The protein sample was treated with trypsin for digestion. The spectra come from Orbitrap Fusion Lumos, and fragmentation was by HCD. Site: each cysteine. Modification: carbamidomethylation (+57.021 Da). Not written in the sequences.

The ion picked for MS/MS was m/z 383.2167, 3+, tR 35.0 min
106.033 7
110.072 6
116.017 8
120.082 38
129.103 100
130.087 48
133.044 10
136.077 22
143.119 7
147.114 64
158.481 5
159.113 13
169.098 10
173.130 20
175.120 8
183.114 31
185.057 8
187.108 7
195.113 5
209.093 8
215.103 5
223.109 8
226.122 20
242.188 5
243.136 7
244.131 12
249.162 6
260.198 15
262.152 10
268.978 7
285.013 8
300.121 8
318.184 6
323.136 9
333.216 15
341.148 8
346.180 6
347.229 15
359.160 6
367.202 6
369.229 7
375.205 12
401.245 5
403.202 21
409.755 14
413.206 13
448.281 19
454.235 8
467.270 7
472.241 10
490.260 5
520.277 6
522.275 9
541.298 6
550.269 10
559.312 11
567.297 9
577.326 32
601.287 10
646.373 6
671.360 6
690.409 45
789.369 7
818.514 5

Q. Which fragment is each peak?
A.
147.11 → y1
260.20 → y2
347.23 → y3
448.28 → y4
577.33 → y5
690.41 → y6
818.51 → y7
409.76 → y7^2
467.27 → y8^2
215.10 → b2
129.10 → y1-H2O
130.09 → y1-NH3
242.19 → y2-H2O
559.31 → y5-H2O
401.25 → y7-NH3^2
187.11 → a2
359.16 → int. DDK
472.24 → int. DDKL

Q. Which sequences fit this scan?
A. VDDKLETSIK (confident, 99%)

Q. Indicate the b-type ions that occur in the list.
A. b2.